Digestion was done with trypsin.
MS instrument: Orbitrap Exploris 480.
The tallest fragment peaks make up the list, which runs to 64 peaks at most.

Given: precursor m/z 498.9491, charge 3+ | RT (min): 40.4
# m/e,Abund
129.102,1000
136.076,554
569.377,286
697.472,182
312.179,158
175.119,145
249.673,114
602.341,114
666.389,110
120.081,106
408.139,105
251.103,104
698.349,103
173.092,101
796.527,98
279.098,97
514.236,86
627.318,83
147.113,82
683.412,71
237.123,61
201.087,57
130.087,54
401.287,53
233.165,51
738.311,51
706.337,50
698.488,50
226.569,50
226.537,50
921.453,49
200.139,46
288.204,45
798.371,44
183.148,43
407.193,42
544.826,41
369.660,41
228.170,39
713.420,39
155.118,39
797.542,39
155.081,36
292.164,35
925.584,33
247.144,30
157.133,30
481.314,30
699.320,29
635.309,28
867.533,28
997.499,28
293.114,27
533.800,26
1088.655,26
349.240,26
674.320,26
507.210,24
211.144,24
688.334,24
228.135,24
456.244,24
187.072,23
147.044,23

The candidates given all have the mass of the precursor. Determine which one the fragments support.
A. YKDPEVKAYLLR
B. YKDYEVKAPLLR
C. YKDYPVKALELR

B (YKDYEVKAPLLR). The b and y ions that match come to 9 for A, 16 for B and 9 for C.

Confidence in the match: 99%
Fragment ions:
y(1): 175.119
y(2): 288.204
y(3): 401.287
y(4)(2+): 249.673
y(5): 569.377
y(6): 697.472
y(6)(2+): 349.240
y(8): 925.584
y(9): 1088.655
y(9)(2+): 544.826
y(10)(2+): 602.341
y(11)(2+): 666.389
b(2): 292.164
b(3): 407.193
b(6): 798.371
b(8): 997.499
y(4)-NH3: 481.314
int DYE: 408.139
int DYEV: 507.210
immonium Y: 136.076